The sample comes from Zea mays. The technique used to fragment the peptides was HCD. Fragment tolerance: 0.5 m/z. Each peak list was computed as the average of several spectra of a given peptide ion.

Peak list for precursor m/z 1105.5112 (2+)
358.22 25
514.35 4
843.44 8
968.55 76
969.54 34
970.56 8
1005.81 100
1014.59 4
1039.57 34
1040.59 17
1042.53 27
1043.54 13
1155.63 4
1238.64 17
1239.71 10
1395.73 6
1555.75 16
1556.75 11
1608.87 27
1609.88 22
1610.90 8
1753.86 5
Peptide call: TVPC[Carbamidomethyl]GSPLC[Carbamidomethyl]AQAPNAAC[Carbamidomethyl]PPGGK
Confidence: probable
Other possibilities: -
PTMs: carbamidomethylation on C4, carbamidomethylation on C9 and carbamidomethylation on C17
Calculated monoisotopic mass: 2209.0078 Da
Order not fixed by the main ion series: T1-V2, P3-S6, P7-C9, P13-P18, P19-K22
Ion assignments:
358.22 25 y4
514.35 4 unknown
843.44 8 unknown
968.55 76 y10
969.54 34 y10 isotope
970.56 8 unknown
1005.81 100 y20 2+
1014.59 4 unknown
1039.57 34 y11
1040.59 17 y11 isotope
1042.53 27 unknown
1043.54 13 b10
1155.63 4 unknown
1238.64 17 y13
1239.71 10 y13 isotope
1395.73 6 unknown
1555.75 16 unknown
1556.75 11 unknown
1608.87 27 y16
1609.88 22 y16 isotope
1610.90 8 unknown
1753.86 5 unknown